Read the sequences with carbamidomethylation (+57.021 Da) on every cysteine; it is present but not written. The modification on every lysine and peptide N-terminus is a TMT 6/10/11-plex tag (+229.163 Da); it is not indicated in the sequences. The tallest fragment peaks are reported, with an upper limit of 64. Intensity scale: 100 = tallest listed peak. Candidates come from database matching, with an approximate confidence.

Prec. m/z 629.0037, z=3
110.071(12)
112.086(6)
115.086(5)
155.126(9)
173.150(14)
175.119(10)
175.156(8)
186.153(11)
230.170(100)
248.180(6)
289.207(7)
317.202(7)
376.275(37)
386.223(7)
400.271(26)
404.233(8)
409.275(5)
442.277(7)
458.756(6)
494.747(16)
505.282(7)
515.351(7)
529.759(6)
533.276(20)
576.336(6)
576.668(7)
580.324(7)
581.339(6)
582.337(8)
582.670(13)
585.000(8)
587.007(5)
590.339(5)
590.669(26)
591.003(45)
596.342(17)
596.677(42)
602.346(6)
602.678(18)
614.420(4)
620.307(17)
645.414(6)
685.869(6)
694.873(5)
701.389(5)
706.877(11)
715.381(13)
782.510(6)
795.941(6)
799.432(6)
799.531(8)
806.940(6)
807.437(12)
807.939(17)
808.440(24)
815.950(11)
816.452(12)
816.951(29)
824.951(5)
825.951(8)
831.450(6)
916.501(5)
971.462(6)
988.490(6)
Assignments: y1 +K 376.275, b1 +S 317.202, b2 +S 404.233, b3 +E 533.276, b4 +S 620.307, b7 +PRD 988.490, b7++ 494.747, y2-NH3 515.351, y3-NH3 614.420, y5-H3PO4 799.531, y5-H3PO4++ 400.271, b2-H2O 386.223, b7-NH3 971.462, a1 289.207, a3 505.282, parent-H3PO4+++ 596.342, immonium R-NH3 112.086, cleaved tag 230.170
Ranking:
1. SSESPRDS[+79.9663]VVRK [0.99]
Formula: C70[13C]8H136N21[15N]2O28P | Theoretical neutral mass: 1883.9872 Da | Mass error: +1.1 ppm | Share of listed intensity explained: 38% | Backbone bonds with an ion: 6 of 11 | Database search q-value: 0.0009 | Protein match: Hyccin 2 (HYCC2, Q8IXS8) | Position in protein: 395-406

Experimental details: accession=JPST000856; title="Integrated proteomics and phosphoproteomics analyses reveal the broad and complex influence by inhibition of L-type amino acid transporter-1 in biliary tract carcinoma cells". This sample is of Homo sapiens origin. The sample: strain: HuCCT1; material: biliary tract cancer cells; extract: IMAC phosphopeptide enrichment. Cleaved with trypsin. Acquired on Q Exactive.